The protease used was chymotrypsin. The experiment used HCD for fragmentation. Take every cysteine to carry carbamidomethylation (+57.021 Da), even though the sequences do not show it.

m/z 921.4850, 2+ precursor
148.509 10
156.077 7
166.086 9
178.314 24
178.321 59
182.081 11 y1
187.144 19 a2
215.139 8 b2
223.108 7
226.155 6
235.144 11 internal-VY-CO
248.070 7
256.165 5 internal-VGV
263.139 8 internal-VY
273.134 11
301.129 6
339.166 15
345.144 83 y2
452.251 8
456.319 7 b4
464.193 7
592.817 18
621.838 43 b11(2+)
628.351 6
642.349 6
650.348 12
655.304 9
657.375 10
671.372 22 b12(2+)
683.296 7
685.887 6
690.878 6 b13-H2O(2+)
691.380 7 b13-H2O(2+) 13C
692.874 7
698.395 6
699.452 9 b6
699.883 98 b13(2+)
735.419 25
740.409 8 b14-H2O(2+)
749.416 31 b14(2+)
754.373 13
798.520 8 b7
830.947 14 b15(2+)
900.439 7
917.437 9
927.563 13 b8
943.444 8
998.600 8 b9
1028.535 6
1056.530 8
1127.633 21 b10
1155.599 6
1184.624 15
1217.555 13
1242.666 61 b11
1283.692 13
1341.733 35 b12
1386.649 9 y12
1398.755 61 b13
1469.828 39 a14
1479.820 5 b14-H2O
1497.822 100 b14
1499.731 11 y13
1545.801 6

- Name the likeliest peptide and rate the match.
  TLKISRVEAEDVGVYY (prob. 0.99)

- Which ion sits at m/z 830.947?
  The ion observed at m/z 830.947 is b15(2+). It represents the first 15 residues (TLKISRVEAEDVGVY), charge 2+.

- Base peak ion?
  The peak at m/z 1497.822 is b14: the first 14 residues (TLKISRVEAEDVGV), charge 1+.